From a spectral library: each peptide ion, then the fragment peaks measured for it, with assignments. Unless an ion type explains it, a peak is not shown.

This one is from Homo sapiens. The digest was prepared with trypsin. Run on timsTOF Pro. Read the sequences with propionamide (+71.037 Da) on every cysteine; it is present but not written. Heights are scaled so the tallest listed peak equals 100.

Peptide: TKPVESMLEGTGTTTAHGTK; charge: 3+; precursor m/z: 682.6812
305.184	11	y3
413.205	20	int PVES
424.232	9	y4-H2O
442.242	22	y4
507.259	13	y11-H2O 2+
513.278	28	y5
516.257	24	y11 2+
544.246	27	int PVESM
614.327	25	y6
642.342	13	b6
657.329	14	b13-H2O 2+
715.373	43	y7
755.368	14	b7-H2O
773.386	31	b7
816.420	33	y8
855.435	21	y9-H2O
873.439	31	y9
886.473	31	b8
974.489	24	y10
1013.498	11	y11-H2O
1015.516	8	b9
1031.513	42	y11
1072.524	7	b10
1160.542	25	y12
1273.639	15	y13
1473.697	8	y15-H2O
1602.730	14	y16-H2O
1798.865	21	b18
1816.876	100	y18
How sure: very strong, 99%

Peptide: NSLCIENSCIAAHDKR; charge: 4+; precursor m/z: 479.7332
297.159	10	b3-H2O
303.215	41	y2
313.667	13	y5 2+
349.192	9	y6 2+
376.133	8	int NSC
405.734	10	y7 2+
418.243	9	y3
444.209	11	int IENS
538.277	19	y4-NH3
555.296	21	y4
593.294	23	y10 2+
626.340	51	y5
679.370	7	y6-H2O
680.353	8	y6-NH3
697.378	100	y6
810.457	68	y7
1071.532	19	y9
1297.616	25	y11-NH3
How sure: very strong, 99%

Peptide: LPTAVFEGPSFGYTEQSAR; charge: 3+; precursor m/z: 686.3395
369.215	12	int PTAV
454.303	20	a5
461.246	22	y4
482.299	7	b5
564.267	8	y10-H2O 2+
590.292	59	y5
611.350	10	b6-H2O
612.792	6	y11-H2O 2+
621.789	10	y11 2+
645.325	13	int PTAVFE
691.337	100	y6
758.413	37	b7
797.416	14	b8-H2O
815.435	21	b8
854.398	20	y7
893.414	10	y8-H2O
911.426	90	y8
981.501	30	b10-H2O
999.517	24	b10
1058.482	19	y9
1127.492	6	y10-H2O
1145.513	6	y10
1203.619	8	b12
How sure: very strong, 99%